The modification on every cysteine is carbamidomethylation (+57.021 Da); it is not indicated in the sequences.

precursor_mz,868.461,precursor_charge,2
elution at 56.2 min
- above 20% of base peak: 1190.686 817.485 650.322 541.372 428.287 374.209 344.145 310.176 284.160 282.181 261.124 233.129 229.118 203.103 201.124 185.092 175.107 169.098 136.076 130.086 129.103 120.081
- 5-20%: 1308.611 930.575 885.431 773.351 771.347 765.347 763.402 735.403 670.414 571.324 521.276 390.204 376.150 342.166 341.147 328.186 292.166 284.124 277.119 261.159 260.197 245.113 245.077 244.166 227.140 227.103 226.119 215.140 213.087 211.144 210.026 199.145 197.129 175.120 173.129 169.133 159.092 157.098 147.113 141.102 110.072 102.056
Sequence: TTVEDPYLFELPALK
Certainty: 0.99
Modifications: none
Elemental formula: C82H126N16O25
Monoisotopic mass: 1734.9080 Da
Intensity explained: 76%
Protein match: Leucine-rich repeat-containing protein 37B (LRRC37B, Q96QE4)
Location: 667-681
Measured neutral mass: 1734.907 Da
Ion assignments: 147.113 -> y1; 260.197 -> y2; 428.287 -> y4; 541.372 -> y5; 670.414 -> y6; 817.485 -> y7; 930.575 -> y8; 1190.686 -> y10; 203.103 -> b2; 129.103 -> y1-H2O; 130.086 -> y1-NH3; 185.092 -> b2-H2O; 284.160 -> b3-H2O; 175.107 -> a2; 141.102 -> internal-PA-CO; 169.098 -> internal-PA; 173.129 -> internal-TV-CO; 201.124 -> internal-TV; 211.144 -> internal-LP; 213.087 -> internal-DP; 229.118 -> internal-VE; 233.129 -> internal-PY-CO; 245.077 -> internal-ED; 261.124 -> internal-PY; 261.159 -> internal-LF; 277.119 -> internal-FE; 282.181 -> internal-LPA; 344.145 -> internal-VED; 374.209 -> internal-PYL; 376.150 -> internal-DPY; 390.204 -> internal-LFE; 521.276 -> internal-PYLF; 650.322 -> internal-PYLFE; 763.402 -> internal-PYLFEL; 102.056 -> imm E; 120.081 -> imm F; 136.076 -> imm Y

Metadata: This one is from Homo sapiens. Conditions of this sample: material: ejaculated spermatozoa. Precursors were fragmented using HCD.